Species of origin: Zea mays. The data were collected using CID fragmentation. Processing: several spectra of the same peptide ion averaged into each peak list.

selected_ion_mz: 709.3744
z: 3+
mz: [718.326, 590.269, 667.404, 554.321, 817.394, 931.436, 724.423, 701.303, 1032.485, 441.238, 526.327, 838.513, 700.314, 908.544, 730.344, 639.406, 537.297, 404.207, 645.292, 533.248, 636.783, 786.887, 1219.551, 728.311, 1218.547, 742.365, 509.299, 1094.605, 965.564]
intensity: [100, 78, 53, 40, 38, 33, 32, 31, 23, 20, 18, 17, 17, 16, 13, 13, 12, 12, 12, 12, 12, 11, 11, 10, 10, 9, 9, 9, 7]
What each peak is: 404.207 -> y3, 533.248 -> y4, 590.269 -> y5, 718.326 -> y6, 817.394 -> y7, 931.436 -> y8, 1032.485 -> y9, 1218.547 -> y11, 645.292 -> y12 2+, 730.344 -> y14 2+, 786.887 -> y15 2+, 441.238 -> b5, 554.321 -> b6, 667.404 -> b7, 724.423 -> b8, 908.544 -> b10, 965.564 -> b11, 1094.605 -> b12, 700.314 -> y6-H2O, 701.303 -> y6-NH3, 636.783 -> y12-NH3 2+, 537.297 -> b6-NH3, 526.327 -> a6, 639.406 -> a7, 1219.551 -> y11 13C
Call: AGLAQLIGLAGETNVQGEEQK - 99%
Modified residues: none | Molecular formula: C90H152N26O33 | Monoisotopic mass: 2125.1015 Da | Explained intensity: 93% | Bonds covered: 14 of 20